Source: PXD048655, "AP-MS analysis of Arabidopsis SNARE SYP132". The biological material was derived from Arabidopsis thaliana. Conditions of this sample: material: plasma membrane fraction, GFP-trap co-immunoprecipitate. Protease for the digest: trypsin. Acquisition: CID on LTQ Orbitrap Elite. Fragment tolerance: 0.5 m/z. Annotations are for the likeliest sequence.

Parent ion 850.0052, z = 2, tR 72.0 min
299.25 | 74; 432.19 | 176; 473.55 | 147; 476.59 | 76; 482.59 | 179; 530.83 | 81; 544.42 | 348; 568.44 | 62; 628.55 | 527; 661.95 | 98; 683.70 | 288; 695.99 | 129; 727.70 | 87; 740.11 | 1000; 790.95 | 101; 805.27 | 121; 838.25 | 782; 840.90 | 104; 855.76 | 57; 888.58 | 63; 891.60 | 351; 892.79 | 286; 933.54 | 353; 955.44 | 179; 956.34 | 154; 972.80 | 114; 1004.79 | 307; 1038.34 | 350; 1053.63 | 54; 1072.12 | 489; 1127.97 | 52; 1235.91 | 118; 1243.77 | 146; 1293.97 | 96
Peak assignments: 473.55 b4 | 628.55 y6 | 727.70 y7 | 840.90 y8 | 972.80 b9 | 1053.63 b10-H2O | 1072.12 b10 | 1127.97 y11
Likeliest peptide: LFVIVATDLVPALEAK
Match confidence: 90%
Mods: none
Monoisotopic mass: 1697.9968 Da
Precursor error: -0.5 ppm
Backbone bonds with an ion: 5 of 15
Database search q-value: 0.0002
Neutral mass: 1697.996 Da